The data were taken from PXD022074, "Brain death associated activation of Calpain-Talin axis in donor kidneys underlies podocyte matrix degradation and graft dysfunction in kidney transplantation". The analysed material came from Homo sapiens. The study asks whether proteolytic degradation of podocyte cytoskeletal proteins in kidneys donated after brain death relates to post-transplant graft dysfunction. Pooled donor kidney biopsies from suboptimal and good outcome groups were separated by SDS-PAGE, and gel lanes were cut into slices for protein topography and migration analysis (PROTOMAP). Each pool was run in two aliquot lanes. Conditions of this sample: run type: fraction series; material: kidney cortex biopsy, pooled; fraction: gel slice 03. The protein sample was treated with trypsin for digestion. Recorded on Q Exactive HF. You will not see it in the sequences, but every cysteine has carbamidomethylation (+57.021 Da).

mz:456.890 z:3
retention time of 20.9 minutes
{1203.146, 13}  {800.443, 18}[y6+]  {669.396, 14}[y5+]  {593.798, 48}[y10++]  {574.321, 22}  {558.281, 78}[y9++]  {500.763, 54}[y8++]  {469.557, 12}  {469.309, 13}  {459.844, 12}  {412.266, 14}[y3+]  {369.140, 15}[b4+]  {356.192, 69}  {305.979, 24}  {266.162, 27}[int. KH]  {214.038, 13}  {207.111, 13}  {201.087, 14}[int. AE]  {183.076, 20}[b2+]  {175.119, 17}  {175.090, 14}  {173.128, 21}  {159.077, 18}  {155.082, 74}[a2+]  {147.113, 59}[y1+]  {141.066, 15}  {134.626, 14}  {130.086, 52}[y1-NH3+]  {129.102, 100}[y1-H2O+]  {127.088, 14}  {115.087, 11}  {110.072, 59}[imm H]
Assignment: [Gln->pyro-Glu]-QAADAEMEKHKK
Match confidence: firm
Other contenders: n/a
Mods: cyclisation to pyroglutamate on the N-terminus
Formula: C57H93N17O20S
Calculated mass: 1367.6503 Da
Bonds covered: 7 of 11
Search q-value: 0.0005
Protein: Plectin (PLEC, Q15149)
Location: 2298-2309
Taxon: Homo sapiens